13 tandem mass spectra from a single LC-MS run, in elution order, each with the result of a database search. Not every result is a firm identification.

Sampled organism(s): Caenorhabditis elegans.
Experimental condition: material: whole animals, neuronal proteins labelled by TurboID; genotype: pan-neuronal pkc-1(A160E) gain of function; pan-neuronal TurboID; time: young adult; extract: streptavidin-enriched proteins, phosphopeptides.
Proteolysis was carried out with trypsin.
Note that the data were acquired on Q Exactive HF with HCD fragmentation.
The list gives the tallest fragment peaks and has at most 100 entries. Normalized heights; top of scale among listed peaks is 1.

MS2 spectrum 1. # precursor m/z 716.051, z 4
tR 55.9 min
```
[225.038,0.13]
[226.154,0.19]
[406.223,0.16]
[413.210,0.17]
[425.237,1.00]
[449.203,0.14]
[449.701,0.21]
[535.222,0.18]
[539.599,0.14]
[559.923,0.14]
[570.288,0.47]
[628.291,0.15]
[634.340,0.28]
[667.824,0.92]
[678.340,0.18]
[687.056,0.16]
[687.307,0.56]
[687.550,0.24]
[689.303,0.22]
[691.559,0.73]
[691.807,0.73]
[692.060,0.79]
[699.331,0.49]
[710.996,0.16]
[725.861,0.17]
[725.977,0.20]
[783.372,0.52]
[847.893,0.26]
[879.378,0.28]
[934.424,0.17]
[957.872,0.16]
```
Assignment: KPGGTEET[Phospho]DGDEDEDNKDSKVESTAK
Conf.: good
Not ruled out: -
PTMs: phosphorylation on T8
Elemental formula: C110H178N31O56P
Matched intensity: 61%
Precursor neutral mass: 2860.175 Da
Assignments:
406.223  y4
634.340  y6
425.237  y8²⁺
725.861  y13²⁺
783.372  y14²⁺
847.893  y15²⁺
226.154  b2
570.288  b6
699.331  b7
449.203  b9-H3PO4²⁺
535.222  b11-H3PO4²⁺
957.872  b18-H3PO4²⁺
691.559  precursor-H3PO4⁴⁺
691.807  precursor-H3PO4⁴⁺ M+1
692.060  precursor-H3PO4⁴⁺ M+2

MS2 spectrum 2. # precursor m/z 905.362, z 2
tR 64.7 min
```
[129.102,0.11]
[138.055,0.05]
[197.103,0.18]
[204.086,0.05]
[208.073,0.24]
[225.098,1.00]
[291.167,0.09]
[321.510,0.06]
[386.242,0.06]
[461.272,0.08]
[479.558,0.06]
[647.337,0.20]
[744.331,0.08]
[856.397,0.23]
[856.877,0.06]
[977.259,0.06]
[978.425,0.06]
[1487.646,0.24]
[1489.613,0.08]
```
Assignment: SHPDS[Phospho]VEESDGEGLGSK
Conf.: fair
Not ruled out: SHPDSVEES[Phospho]DGEGLGSK - speculative
The fragments leave the site open.
Precursor neutral mass: 1808.709 Da
Assignments for the leading candidate:
291.167  y3
461.272  y5
647.337  y7
225.098  b2
129.102  y1-H2O
386.242  y4-H2O
1487.646  y15-H3PO4
744.331  y15-H3PO4²⁺
197.103  a2

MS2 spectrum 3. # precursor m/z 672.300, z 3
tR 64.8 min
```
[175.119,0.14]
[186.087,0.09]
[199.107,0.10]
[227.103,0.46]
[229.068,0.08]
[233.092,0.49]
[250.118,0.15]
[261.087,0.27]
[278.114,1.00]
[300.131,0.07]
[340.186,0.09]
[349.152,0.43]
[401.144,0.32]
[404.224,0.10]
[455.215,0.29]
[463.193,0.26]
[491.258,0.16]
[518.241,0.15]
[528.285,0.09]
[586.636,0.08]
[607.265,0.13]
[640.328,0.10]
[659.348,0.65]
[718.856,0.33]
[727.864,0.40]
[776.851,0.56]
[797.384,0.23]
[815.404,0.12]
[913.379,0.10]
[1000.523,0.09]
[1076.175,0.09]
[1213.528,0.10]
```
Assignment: YNANPEIDGKSS[Phospho]PASTQR
Conf.: fair
Not ruled out: YNANPEIDGKS[Phospho]SPASTQR - speculative
The fragments leave the site open.
Precursor neutral mass: 2013.878 Da
Assignments for the leading candidate:
175.119  y1
404.224  y3
491.258  y4
659.348  y6
913.379  y8
1213.528  y11
607.265  y11²⁺
776.851  y14²⁺
278.114  b2
349.152  b3
463.193  b4
815.404  y8-H3PO4
1000.523  y10-H3PO4
727.864  y14-H3PO4²⁺
261.087  b2-NH3
250.118  a2
186.087  int. NA
199.107  int. PE-CO
227.103  int. PE
300.131  int. NAN
340.186  int. PEI
455.215  int. PEID
640.328  int. PEIDGK

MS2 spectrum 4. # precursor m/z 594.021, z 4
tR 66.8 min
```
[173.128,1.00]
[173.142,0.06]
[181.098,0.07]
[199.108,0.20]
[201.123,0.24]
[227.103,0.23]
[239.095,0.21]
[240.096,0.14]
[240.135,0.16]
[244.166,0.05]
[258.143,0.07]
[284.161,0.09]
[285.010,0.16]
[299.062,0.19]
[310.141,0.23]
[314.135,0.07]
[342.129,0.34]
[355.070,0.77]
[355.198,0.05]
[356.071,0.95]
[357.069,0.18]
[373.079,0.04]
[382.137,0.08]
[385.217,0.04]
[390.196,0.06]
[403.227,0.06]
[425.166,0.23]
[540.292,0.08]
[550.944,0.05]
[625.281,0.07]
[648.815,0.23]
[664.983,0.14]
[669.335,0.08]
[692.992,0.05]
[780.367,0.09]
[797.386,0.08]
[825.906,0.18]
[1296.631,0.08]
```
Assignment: SLT[Phospho]PEDPEKPTDSVQEHQQK
Conf.: good
Not ruled out: -
PTMs: phosphorylation on T3
Elemental formula: C96H154N27O41P
Matched intensity: 43%
Precursor neutral mass: 2372.055 Da
Assignments:
403.227  y3
540.292  y4
669.335  y5
797.386  y6
1296.631  y11
648.815  y11²⁺
825.906  y14²⁺
550.944  y14³⁺
201.123  b2
382.137  b3
258.143  y2-NH3
385.217  y3-H2O
780.367  y6-NH3
390.196  y6-H2O²⁺
284.161  b3-H3PO4
625.281  b6-H3PO4
173.128  a2
314.135  int. PTD
342.129  int. PED
355.198  int. PEK

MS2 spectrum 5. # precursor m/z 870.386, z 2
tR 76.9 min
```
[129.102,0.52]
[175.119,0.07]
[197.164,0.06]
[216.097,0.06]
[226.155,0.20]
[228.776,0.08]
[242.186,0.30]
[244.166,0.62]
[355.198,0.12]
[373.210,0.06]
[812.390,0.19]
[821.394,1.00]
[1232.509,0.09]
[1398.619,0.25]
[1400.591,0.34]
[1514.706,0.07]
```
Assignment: KIS[Phospho]VEEEEVEDEPK
Conf.: good
Not ruled out: -
PTMs: phosphorylation on S3
Elemental formula: C70H115N16O33P
Matched intensity: 87%
Precursor neutral mass: 1738.757 Da
Assignments:
244.166  y2
373.210  y3
1232.509  y10
242.186  b2
129.102  y1-H2O
226.155  y2-H2O
355.198  y3-H2O
1400.591  y12-H3PO4
1398.619  b12-H3PO4
821.394  precursor-H3PO4²⁺

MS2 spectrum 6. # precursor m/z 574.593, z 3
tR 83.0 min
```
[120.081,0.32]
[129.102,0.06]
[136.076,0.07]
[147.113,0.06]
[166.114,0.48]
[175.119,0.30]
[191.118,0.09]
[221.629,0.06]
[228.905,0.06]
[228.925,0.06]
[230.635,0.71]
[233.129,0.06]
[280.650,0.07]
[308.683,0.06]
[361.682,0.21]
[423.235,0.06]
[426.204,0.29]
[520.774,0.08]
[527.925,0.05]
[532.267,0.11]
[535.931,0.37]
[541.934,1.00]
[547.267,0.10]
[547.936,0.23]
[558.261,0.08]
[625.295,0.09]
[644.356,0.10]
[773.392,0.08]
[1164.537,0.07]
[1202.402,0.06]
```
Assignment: AFRSS[Phospho]LEEFDERR
Conf.: tentative
Not ruled out: AFRS[Phospho]SLEEFDERR - tentative
The fragments leave the site open.
Precursor neutral mass: 1720.757 Da
Assignments for the leading candidate:
175.119  y1
166.114  y2²⁺
230.635  y3²⁺
361.682  y5²⁺
426.204  y6²⁺
547.267  y8²⁺
221.629  y3-H2O²⁺
558.261  y4-NH3
625.295  y10-H3PO4²⁺
644.356  b6-H3PO4
773.392  b7-H3PO4
1164.537  b10-H3PO4
191.118  a2
541.934  precursor-H3PO4³⁺
120.081  F immonium

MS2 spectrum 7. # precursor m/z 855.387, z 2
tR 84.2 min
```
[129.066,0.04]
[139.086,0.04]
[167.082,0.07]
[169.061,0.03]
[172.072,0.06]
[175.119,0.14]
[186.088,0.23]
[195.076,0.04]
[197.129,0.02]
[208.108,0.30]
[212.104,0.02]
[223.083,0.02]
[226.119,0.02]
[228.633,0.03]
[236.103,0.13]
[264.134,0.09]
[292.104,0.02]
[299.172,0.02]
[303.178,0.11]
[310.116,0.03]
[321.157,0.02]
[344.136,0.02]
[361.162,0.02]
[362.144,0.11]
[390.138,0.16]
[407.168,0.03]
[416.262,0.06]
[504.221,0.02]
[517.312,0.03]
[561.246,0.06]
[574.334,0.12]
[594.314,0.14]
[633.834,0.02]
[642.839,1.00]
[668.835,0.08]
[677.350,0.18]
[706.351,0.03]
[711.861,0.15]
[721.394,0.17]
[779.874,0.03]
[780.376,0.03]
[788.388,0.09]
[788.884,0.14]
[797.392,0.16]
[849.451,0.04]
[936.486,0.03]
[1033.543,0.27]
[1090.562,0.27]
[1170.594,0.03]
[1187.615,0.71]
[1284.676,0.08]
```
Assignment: GNSS[Phospho]PPGPSQFGTIQR
Conf.: good
Not ruled out: GNS[Phospho]SPPGPSQFGTIQR - speculative
The fragments leave the site open.
PTMs: phosphorylation on S4
Elemental formula: C69H109N22O27P
Matched intensity: 60%
Precursor neutral mass: 1708.759 Da
Assignments for the leading candidate:
175.119  y1
303.178  y2
416.262  y3
517.312  y4
574.334  y5
721.394  y6
849.451  y7
936.486  y8
1033.543  y9
1090.562  y10
1187.615  y11
594.314  y11²⁺
1284.676  y12
642.839  y12²⁺
172.072  b2
1170.594  y11-NH3
633.834  y12-H2O²⁺
677.350  y13-H3PO4²⁺

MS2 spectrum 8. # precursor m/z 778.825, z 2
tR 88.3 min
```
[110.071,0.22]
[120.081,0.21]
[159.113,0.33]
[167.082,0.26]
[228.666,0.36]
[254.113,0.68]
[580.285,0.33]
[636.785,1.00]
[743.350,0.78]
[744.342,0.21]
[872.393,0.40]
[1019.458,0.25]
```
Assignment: SVS[Phospho]PSFEYYQNR
Conf.: fair
Not ruled out: SVSPS[Phospho]FEYYQNR - speculative
The fragments leave the site open.
Precursor neutral mass: 1555.635 Da
Assignments for the leading candidate:
580.285  y4
743.350  y5
872.393  y6
1019.458  y7
636.785  y10-H3PO4²⁺
159.113  a2
120.081  F immonium

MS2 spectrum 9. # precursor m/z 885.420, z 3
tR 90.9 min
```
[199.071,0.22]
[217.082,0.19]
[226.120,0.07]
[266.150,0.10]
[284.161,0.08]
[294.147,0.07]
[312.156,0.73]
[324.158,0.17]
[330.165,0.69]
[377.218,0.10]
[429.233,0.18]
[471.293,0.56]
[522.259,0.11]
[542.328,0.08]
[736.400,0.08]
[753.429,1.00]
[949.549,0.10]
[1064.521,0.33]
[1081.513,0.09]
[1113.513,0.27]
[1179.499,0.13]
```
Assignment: ESIVPPEPTPSM[Oxidation]QES[Phospho]PVPNAPQVK
Conf.: fair
Not ruled out: ESIVPPEPT[Phospho]PSM[Oxidation]QESPVPNAPQVK - speculative; ESIVPPEPTPS[Phospho]M[Oxidation]QESPVPNAPQVK - speculative
The fragments leave the site open.
Precursor neutral mass: 2653.238 Da
Assignments for the leading candidate:
471.293  y4
542.328  y5
753.429  y7
377.218  y7²⁺
949.549  y9
1113.513  y20²⁺
217.082  b2
330.165  b3
429.233  b4
736.400  y7-NH3
1064.521  y20-H3PO4²⁺
1081.513  y20-CH4SO²⁺
199.071  b2-H2O
312.156  b3-H2O
226.120  int. PQ
324.158  int. PPE
522.259  int. PPEPT

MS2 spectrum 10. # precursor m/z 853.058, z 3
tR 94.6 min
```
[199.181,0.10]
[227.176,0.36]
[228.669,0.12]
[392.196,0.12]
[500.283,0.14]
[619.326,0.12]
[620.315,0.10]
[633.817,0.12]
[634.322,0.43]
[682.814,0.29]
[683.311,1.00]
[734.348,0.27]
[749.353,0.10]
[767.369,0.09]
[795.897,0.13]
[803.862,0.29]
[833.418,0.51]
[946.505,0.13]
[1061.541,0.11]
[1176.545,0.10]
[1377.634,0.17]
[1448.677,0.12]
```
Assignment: QKSKS[Phospho]DQNLASNDDIVDNLGGMK
Conf.: tentative
Not ruled out: QKS[Phospho]KSDQNLASNDDIVDNLGGMK - tentative
The fragments leave the site open.
Precursor neutral mass: 2556.152 Da
Assignments for the leading candidate:
392.196  y4
619.326  y6
734.348  y7
833.418  y8
946.505  y9
1061.541  y10
1176.545  y11
1377.634  y13
1448.677  y14

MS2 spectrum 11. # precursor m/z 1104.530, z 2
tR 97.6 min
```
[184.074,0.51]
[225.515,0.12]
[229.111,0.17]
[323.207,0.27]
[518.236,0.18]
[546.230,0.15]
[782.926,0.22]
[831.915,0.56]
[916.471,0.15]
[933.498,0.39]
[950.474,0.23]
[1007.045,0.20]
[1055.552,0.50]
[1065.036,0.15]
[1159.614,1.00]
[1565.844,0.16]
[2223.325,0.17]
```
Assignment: LPS[Phospho]PAPPKT[Phospho]PEPAYTVLNR
Conf.: tentative
Not ruled out: -
Precursor neutral mass: 2207.045 Da
Assignments:
933.498  y8
1159.614  y10
831.915  y14²⁺
546.230  b5
916.471  y8-NH3
782.926  y14-H3PO4²⁺
950.474  y17-H3PO4²⁺
518.236  a5
1055.552  precursor-H3PO4²⁺
323.207  int. PPK

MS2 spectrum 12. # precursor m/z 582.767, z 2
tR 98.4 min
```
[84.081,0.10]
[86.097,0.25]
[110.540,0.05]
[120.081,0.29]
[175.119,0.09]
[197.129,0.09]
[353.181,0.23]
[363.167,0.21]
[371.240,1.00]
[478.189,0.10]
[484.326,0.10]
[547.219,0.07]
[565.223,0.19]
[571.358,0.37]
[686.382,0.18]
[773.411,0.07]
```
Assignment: [Gln->pyro-Glu]-QLS[Phospho]SDSLPVR
Conf.: good
Not ruled out: [Gln->pyro-Glu]-QLSS[Phospho]DSLPVR - speculative
The fragments leave the site open.
PTMs: cyclisation to pyroglutamate on the N-terminus and phosphorylation on S3
Elemental formula: C46H78N13O20P
Matched intensity: 63%
Precursor neutral mass: 1163.519 Da
Assignments for the leading candidate:
175.119  y1
371.240  y3
484.326  y4
571.358  y5
686.382  y6
773.411  y7
197.129  a2
86.097  L/I immonium

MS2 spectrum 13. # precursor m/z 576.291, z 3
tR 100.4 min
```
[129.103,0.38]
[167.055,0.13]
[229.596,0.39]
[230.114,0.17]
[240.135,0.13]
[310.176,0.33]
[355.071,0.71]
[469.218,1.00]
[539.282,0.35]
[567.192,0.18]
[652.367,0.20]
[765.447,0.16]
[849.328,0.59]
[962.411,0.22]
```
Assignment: RDS[Phospho]QPANILLTQKY
Conf.: good
Not ruled out: -
PTMs: phosphorylation on S3
Elemental formula: C72H120N21O26P
Matched intensity: 65%
Precursor neutral mass: 1725.851 Da
Assignments:
310.176  y2
539.282  y4
652.367  y5
765.447  y6
567.192  b4
849.328  b7
962.411  b8
469.218  b4-H3PO4
230.114  int. TQ